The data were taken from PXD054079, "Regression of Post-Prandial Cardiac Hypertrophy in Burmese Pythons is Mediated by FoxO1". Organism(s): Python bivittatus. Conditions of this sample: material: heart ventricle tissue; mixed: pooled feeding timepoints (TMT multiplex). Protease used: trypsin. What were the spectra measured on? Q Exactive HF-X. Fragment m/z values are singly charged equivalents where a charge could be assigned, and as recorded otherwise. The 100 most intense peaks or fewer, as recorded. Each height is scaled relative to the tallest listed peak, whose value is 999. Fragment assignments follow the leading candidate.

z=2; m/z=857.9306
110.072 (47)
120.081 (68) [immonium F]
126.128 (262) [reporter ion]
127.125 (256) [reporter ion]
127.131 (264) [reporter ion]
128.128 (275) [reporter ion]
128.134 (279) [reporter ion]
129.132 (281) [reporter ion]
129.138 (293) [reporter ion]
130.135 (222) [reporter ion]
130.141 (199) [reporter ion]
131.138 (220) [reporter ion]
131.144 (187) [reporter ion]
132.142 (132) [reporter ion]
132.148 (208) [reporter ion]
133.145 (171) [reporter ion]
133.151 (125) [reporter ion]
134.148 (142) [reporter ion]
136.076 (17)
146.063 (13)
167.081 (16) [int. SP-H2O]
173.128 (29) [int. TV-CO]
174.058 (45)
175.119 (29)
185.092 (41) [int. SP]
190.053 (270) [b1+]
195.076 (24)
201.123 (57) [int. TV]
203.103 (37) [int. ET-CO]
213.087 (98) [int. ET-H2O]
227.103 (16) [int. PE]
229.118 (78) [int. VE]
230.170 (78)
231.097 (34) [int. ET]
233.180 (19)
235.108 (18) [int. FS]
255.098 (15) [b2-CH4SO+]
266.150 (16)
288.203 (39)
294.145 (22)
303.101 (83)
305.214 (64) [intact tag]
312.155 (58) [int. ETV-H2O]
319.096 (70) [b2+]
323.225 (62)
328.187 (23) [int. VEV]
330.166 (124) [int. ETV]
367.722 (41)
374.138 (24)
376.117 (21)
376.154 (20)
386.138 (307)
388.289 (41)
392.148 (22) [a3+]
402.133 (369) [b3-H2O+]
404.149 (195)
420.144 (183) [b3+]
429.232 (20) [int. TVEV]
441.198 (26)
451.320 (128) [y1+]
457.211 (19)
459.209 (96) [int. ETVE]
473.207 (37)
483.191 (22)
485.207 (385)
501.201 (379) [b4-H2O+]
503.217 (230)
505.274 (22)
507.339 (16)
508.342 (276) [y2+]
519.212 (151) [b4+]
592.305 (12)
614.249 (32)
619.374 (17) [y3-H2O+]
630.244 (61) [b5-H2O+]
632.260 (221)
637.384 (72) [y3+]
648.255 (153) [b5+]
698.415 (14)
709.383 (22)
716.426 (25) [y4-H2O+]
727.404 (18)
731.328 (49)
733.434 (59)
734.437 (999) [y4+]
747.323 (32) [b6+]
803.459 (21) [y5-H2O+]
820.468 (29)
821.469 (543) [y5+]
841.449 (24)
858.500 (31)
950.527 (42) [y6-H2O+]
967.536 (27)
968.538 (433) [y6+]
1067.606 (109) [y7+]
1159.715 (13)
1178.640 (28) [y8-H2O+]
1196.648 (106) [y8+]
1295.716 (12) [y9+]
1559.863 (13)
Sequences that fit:
  [+42.0106]-M[+15.9949]ETVEVFSPEGK[+304.2071] [near certain]
Modified residues: acetylation on the N-terminus, oxidation on M1 and a TMTpro tag on K12; Molecular formula: C69[13C]7H120N14[15N]2O26S; Calculated mass: 1713.8456 Da; Mass error: +0.6 ppm; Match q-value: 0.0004; Protein match: [histone H3]-lysine(4) N-trimethyltransferase (SMYD1, A0A9F2WFV7); Residues: 1-12; Taxon: Python bivittatus